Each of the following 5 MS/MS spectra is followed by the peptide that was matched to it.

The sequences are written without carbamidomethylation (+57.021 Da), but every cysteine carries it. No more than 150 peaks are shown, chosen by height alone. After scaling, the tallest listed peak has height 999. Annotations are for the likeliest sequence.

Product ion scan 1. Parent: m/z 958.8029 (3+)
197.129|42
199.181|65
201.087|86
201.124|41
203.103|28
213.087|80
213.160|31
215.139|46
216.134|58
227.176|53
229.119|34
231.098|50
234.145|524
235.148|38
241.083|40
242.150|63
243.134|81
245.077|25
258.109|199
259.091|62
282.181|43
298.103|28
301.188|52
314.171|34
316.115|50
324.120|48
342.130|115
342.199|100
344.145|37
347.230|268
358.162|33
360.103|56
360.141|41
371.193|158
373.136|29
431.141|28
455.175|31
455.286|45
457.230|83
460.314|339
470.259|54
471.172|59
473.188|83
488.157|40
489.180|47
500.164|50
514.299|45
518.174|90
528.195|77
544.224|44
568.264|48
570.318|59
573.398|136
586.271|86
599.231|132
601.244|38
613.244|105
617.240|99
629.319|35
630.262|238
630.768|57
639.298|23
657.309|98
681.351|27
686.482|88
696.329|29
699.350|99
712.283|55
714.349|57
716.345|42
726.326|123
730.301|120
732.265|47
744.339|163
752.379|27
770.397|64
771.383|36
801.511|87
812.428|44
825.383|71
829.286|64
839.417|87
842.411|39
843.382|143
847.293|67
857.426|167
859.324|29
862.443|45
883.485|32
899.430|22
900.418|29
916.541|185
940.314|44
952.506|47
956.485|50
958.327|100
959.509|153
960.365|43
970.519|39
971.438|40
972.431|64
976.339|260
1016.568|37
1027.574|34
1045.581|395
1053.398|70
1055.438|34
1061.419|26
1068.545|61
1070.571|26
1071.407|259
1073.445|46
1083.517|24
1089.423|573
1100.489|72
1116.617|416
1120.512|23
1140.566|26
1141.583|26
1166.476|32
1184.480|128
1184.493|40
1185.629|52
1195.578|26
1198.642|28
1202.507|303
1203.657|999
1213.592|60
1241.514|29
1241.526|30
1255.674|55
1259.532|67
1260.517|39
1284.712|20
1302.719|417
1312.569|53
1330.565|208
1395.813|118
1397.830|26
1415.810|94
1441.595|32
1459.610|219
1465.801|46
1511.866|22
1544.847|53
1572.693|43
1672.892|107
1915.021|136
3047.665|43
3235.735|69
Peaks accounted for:
m/z 234.145: y2 +SK
m/z 347.230: y3 +I
m/z 460.314: y4 +L
m/z 573.398: y5 +L
m/z 686.482: y6 +L
m/z 801.511: y7 +D
m/z 916.541: y8 +D
m/z 1045.581: y9 +E
m/z 1116.617: y10 +A
m/z 1203.657: y11 +S
m/z 1302.719: y12 +V
m/z 1415.810: y13 +L
m/z 1544.847: y14 +E
m/z 1672.892: y16 +GA
m/z 231.098: b2 +ET
m/z 360.141: b3 +E
m/z 489.180: b4 +E
m/z 617.240: b6 +GA
m/z 732.265: b7 +D
m/z 847.293: b8 +D
m/z 976.339: b9 +E
m/z 1089.423: b10 +L
m/z 1202.507: b11 +I
m/z 1259.532: b12 +G
m/z 1330.565: b13 +A
m/z 1459.610: b14 +E
m/z 1572.693: b15 +L
m/z 216.134: y2-H2O
m/z 1027.574: y9-H2O
m/z 1185.629: y11-H2O
m/z 1284.712: y12-H2O
m/z 213.087: b2-H2O
m/z 342.130: b3-H2O
m/z 471.172: b4-H2O
m/z 528.195: b5-H2O
m/z 599.231: b6-H2O
m/z 829.286: b8-H2O
m/z 1071.407: b10-H2O
m/z 1184.493: b11-H2O
m/z 1241.514: b12-H2O
m/z 1312.569: b13-H2O
m/z 1441.595: b14-H2O
m/z 203.103: a2
m/z 199.181: int(LI-CO)
m/z 201.087: int(AE)
m/z 201.124: int(IS)
m/z 213.160: int(LV)
m/z 215.139: int(EL-CO)
m/z 227.176: int(LI)
m/z 229.119: int(DL)
m/z 241.083: int(EE-H2O)
m/z 242.150: int(IGA)
m/z 243.134: int(EL)
m/z 245.077: int(DE)
m/z 258.109: int(EGA)
m/z 259.091: int(EE)
m/z 298.103: int(EEG-H2O)
m/z 314.171: int(AEL)
m/z 316.115: int(EEG)
m/z 344.145: int(DDL)
m/z 358.162: int(DEL)
m/z 360.103: int(DDE)
m/z 371.193: int(IGAE)
m/z 373.136: int(EGAD)
m/z 431.141: int(ADDE)
m/z 455.286: int(DLLL)
m/z 457.230: int(DDLL)
m/z 473.188: int(DDEL)
m/z 235.148: y2 isotope
Match: ETEEGADDELIGAELVSAEDDLLLISK (0.99)

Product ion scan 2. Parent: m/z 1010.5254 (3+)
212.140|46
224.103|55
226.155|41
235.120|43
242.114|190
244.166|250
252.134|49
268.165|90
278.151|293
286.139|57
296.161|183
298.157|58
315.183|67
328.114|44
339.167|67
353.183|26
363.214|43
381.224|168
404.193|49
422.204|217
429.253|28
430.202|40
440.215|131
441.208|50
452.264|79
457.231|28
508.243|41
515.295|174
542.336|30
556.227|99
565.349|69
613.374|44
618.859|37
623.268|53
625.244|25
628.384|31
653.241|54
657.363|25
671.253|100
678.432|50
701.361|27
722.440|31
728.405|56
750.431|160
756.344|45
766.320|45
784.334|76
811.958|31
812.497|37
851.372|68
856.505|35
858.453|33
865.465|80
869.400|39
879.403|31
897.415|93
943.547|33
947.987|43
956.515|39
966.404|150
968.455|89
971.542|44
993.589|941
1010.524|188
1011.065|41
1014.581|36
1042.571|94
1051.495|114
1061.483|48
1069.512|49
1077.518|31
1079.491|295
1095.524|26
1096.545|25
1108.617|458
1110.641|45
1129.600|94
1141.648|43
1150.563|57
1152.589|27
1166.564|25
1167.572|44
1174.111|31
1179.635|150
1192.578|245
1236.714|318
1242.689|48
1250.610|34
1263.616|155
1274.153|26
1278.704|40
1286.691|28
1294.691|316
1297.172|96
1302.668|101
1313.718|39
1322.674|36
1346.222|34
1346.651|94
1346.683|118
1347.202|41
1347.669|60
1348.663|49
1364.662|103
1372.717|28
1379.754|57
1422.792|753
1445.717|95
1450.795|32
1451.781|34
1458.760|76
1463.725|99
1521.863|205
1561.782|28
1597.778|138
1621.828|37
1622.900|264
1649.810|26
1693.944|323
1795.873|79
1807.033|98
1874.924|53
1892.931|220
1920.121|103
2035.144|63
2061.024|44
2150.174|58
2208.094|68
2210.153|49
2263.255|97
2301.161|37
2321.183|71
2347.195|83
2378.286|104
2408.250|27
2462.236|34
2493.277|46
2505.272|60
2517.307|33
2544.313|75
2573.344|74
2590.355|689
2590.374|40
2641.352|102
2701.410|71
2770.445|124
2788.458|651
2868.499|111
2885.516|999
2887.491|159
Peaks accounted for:
m/z 244.166: y2 +PK
m/z 381.224: y3 +H
m/z 452.264: y4 +A
m/z 565.349: y5 +L
m/z 678.432: y6 +L
m/z 993.589: y9 +PAF
m/z 1108.617: y10 +D
m/z 1236.714: y11 +K
m/z 618.859: y11²⁺
m/z 1422.792: y12 +W
m/z 1521.863: y13 +V
m/z 1622.900: y14 +T
m/z 811.958: y14²⁺
m/z 1693.944: y15 +A
m/z 1807.033: y16 +L
m/z 1920.121: y17 +L
m/z 2035.144: y18 +D
m/z 2150.174: y19 +D
m/z 2263.255: y20 +L
m/z 2378.286: y21 +D
m/z 2590.355: y23 +PD
m/z 2788.458: y25 +PT
m/z 2885.516: y26 +P
m/z 242.114: b3 +SGP
m/z 339.167: b4 +P
m/z 440.215: b5 +T
m/z 226.155: y2-H2O
m/z 363.214: y3-H2O
m/z 2573.344: y23-NH3
m/z 1286.691: y23-H2O²⁺
m/z 2770.445: y25-H2O
m/z 2868.499: y26-NH3
m/z 224.103: b3-H2O
m/z 422.204: b5-H2O
m/z 1167.572: b22-H2O²⁺
m/z 1010.524: prec³⁺
m/z 235.120: int(HP)
m/z 252.134: int(GPP)
m/z 278.151: int(PPT-H2O)
m/z 296.161: int(PPT)
m/z 315.183: int(WK)
m/z 328.114: int(PDD)
m/z 353.183: int(GPPT)
m/z 429.253: int(PAFL)
m/z 457.231: int(LDDL)
m/z 508.243: int(PPTPD)
m/z 515.295: int(TVWK)
m/z 542.336: int(PAFLL)
m/z 556.227: int(PDDLD)
m/z 613.374: int(PAFLLA)
m/z 623.268: int(PPTPDD)
m/z 671.253: int(PDDLDD)
Match: SGPPTPDDLDDLLATVWKDPAFLLAHPK (0.99)

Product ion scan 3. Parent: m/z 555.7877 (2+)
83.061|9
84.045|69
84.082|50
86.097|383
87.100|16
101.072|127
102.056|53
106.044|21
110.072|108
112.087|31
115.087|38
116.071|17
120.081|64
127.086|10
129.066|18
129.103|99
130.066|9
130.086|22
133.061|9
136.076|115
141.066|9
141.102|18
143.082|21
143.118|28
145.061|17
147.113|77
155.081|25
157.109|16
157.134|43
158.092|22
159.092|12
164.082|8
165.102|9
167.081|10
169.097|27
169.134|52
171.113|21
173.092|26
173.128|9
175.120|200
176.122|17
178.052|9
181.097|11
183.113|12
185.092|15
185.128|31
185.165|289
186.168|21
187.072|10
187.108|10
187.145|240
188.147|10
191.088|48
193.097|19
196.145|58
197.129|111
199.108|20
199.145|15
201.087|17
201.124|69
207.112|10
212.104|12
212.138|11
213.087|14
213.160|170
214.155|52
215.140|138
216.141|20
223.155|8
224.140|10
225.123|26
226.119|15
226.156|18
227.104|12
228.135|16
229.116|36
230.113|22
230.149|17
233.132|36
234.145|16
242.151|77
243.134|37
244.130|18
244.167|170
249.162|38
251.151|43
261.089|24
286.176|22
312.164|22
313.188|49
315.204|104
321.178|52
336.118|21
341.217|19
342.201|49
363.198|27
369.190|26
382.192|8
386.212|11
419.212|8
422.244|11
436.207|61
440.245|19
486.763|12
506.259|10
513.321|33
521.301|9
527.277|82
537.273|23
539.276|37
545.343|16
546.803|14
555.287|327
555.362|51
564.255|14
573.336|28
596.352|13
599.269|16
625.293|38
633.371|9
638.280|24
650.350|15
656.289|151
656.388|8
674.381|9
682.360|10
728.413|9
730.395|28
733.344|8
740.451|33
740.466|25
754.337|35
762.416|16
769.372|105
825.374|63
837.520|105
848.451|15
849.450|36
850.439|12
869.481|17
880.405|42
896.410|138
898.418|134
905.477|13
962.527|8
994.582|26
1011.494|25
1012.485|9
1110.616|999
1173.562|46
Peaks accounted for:
m/z 147.113: y1 +K
m/z 234.145: y2 +S
m/z 321.178: y3 +S
m/z 436.207: y4 +D
m/z 599.269: y5 +Y
m/z 656.289: y6 +G
m/z 769.372: y7 +I
m/z 898.418: y8 +E
m/z 1011.494: y9 +L
m/z 506.259: y9²⁺
m/z 213.160: b2 +VL
m/z 342.201: b3 +E
m/z 129.103: y1-H2O
m/z 130.086: y1-NH3
m/z 638.280: y6-H2O
m/z 880.405: y8-H2O
m/z 185.165: a2
m/z 336.118: int(GYD)
m/z 84.045: imm. E-H2O
m/z 84.082: imm. K-NH3
m/z 86.097: imm. L/I
m/z 102.056: imm. E
m/z 136.076: imm. Y
m/z 87.100: imm. L/I isotope
m/z 186.168: a2 isotope
Match: VLEIGYDSSK (0.99)

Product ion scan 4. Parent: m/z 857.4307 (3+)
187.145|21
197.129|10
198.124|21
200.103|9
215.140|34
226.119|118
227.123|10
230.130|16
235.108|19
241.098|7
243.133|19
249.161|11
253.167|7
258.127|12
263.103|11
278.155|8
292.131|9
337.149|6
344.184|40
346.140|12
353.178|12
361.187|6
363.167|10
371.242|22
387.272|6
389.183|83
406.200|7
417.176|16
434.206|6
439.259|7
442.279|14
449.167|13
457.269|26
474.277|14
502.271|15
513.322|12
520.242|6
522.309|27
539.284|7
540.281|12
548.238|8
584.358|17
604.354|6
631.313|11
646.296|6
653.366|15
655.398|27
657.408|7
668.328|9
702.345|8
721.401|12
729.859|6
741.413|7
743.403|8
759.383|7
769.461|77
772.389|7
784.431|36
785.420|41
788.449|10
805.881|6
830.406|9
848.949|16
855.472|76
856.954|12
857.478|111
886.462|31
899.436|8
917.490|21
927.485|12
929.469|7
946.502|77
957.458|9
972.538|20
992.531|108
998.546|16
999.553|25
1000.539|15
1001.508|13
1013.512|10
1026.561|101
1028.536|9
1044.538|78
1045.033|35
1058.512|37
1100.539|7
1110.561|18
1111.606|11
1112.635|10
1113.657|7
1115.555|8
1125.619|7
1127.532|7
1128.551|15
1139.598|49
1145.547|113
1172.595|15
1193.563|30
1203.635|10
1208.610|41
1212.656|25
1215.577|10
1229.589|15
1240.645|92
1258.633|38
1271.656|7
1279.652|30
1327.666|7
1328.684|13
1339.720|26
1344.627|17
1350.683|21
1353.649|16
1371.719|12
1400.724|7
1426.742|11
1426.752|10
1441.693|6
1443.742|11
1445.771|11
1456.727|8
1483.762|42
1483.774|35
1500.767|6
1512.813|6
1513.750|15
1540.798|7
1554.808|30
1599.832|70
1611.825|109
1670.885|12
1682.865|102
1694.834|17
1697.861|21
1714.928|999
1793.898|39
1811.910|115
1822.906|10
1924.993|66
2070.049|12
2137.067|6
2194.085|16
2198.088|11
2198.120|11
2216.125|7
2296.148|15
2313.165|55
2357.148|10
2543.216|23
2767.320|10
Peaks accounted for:
m/z 371.242: y3 +PVR
m/z 442.279: y4 +A
m/z 513.322: y5 +A
m/z 584.358: y6 +A
m/z 655.398: y7 +A
m/z 784.431: y8 +E
m/z 855.472: y9 +A
m/z 992.531: y10 +H
m/z 1139.598: y11 +F
m/z 1240.645: y12 +T
m/z 1339.720: y13 +V
m/z 1426.742: y14 +S
m/z 1483.762: y15 +G
m/z 1554.808: y16 +A
m/z 1611.825: y17 +G
m/z 1682.865: y18 +A
m/z 1811.910: y19 +E
m/z 1924.993: y20 +I
m/z 1044.538: y21²⁺ +Y
m/z 2216.125: y22 +Q
m/z 2313.165: y23 +P
m/z 258.127: b2 +WA
m/z 646.296: b5 +PQY
m/z 759.383: b6 +I
m/z 1100.539: b22²⁺
m/z 1793.898: y19-H2O
m/z 2070.049: y21-H2O
m/z 2198.088: y22-H2O
m/z 2296.148: y23-NH3
m/z 1127.532: b11-NH3
m/z 230.130: a2
m/z 200.103: int(AGA)
m/z 389.183: int(PQY)
m/z 406.200: int(YIE)
m/z 502.271: int(PQYI)
m/z 631.313: int(PQYIE)
m/z 702.345: int(PQYIEA)
m/z 1045.033: y21²⁺ isotope
Match: WAPQYIEAGAGSVTFHAEAAAAPVR (0.99)

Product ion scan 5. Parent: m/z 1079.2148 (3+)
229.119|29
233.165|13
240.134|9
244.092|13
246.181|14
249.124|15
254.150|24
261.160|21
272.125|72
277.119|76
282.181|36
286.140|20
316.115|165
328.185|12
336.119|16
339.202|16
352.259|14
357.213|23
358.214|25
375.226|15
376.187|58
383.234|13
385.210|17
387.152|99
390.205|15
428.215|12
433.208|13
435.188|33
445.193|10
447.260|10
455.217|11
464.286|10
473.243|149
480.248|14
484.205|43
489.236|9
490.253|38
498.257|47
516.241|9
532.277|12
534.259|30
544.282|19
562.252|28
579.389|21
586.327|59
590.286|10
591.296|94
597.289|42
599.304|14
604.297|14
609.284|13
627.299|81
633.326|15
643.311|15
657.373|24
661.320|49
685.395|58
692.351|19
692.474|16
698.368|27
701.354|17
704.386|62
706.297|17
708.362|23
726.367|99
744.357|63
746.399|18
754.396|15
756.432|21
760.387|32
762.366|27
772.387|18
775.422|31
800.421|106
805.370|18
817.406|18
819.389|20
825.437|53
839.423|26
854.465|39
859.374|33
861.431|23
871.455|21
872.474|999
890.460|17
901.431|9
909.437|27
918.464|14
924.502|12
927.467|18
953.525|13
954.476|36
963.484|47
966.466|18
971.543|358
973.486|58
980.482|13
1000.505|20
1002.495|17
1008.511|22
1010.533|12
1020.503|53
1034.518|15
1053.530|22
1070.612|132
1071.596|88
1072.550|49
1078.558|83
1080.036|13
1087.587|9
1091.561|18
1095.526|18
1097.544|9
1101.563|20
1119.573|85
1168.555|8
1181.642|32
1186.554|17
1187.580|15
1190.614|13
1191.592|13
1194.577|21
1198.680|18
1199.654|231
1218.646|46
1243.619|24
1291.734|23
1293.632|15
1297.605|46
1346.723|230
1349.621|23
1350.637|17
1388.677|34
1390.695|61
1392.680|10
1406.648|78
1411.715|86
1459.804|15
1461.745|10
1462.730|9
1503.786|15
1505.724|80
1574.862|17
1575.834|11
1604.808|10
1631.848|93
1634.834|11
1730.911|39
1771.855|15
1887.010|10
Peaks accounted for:
m/z 246.181: y2 +VK
m/z 375.226: y3 +E
m/z 490.253: y4 +D
m/z 591.296: y5 +T
m/z 704.386: y6 +L
m/z 775.422: y7 +A
m/z 872.474: y8 +P
m/z 971.543: y9 +V
m/z 1070.612: y10 +V
m/z 1199.654: y11 +E
m/z 1346.723: y12 +F
m/z 1459.804: y13 +L
m/z 1631.848: y15 +GD
m/z 1730.911: y16 +V
m/z 1887.010: y18 +GV
m/z 316.115: b3 +DAE
m/z 387.152: b4 +A
m/z 484.205: b5 +P
m/z 597.289: b6 +I
m/z 744.357: b7 +F
m/z 1186.554: b11
m/z 1349.621: b12 +Y
m/z 1406.648: b13 +G
m/z 1505.724: b14 +V
m/z 357.213: y3-H2O
m/z 854.465: y8-H2O
m/z 953.525: y9-H2O
m/z 1181.642: y11-H2O
m/z 1053.530: b10-H2O
m/z 1168.555: b11-H2O
m/z 229.119: int(DL)
m/z 233.165: int(IF-CO)
m/z 249.124: int(FE-CO)
m/z 261.160: int(IF)
m/z 272.125: int(AEA)
m/z 277.119: int(FE)
m/z 282.181: int(API)
m/z 286.140: int(GDL)
m/z 328.185: int(DLV)
m/z 336.119: int(DYG)
m/z 358.214: int(PIF)
m/z 376.187: int(IFD)
m/z 385.210: int(VGDL)
m/z 390.205: int(LFE)
m/z 433.208: int(GDLF)
m/z 435.188: int(VDYG)
m/z 445.193: int(TDEV)
m/z 473.243: int(PIFD)
m/z 498.257: int(PALTD)
m/z 586.327: int(PIFDL)
m/z 627.299: int(PALTDE)
m/z 685.395: int(PIFDLV)
Match: DAEAPIFDLVDYGVVGDLFEVVPALTDEVK (0.99)

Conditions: Sample from Streptomyces rimosus subsp. rimosus. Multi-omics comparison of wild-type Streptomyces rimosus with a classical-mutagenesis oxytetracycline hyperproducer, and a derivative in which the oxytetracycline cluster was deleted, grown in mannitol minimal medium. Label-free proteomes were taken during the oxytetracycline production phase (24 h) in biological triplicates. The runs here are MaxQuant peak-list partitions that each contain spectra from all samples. The protease used was trypsin. Analysis was carried out on Q Exactive HF. The software merged each recognised isotope cluster into one peak at charge 1.